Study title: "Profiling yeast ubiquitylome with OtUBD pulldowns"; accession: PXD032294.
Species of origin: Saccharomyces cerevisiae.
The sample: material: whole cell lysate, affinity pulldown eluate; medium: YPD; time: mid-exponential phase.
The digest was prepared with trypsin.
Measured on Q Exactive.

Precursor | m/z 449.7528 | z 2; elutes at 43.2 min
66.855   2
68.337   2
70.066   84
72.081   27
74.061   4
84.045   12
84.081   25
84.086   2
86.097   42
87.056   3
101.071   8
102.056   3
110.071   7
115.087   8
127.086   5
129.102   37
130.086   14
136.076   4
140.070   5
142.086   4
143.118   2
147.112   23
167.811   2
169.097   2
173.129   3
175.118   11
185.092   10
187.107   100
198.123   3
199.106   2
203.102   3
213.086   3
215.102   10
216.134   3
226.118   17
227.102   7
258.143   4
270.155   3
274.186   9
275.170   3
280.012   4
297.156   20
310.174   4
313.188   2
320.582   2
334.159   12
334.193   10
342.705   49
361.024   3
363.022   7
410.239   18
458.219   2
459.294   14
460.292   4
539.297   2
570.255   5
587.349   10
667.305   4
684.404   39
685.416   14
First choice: DVPQAIQK (confident)
Mods: none; Formula: C39H67N11O13; Calculated monoisotopic mass: 897.4920 Da; Precursor error: -1.0 ppm; Matched intensity: 77%; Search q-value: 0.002; From protein: Nucleolar complex protein 2 (NOC2, P39744); Residues: 241-248; Organism: Saccharomyces cerevisiae; Neutral mass: 897.491 Da; Order not shown by the fragments: D1-V2, A5-I6
Marked peaks: [(70.066, "immonium P"), (72.081, "immonium V"), (84.045, "immonium Q-17"), (84.081, "immonium K-17"), (86.097, "immonium L/I"), (101.071, "immonium Q"), (129.102, "y1-18"), (130.086, "y1-17"), (147.112, "y1"), (187.107, "a2"), (198.123, "PQ-28 internal"), (215.102, "b2"), (226.118, "PQ internal"), (258.143, "y2-17"), (275.170, "y2"), (297.156, "PQA internal"), (313.188, "QAI internal"), (334.193, "y6-17(2+)"), (342.705, "y6(2+)"), (410.239, "PQAI internal"), (459.294, "y4"), (587.349, "y5"), (684.404, "y6")]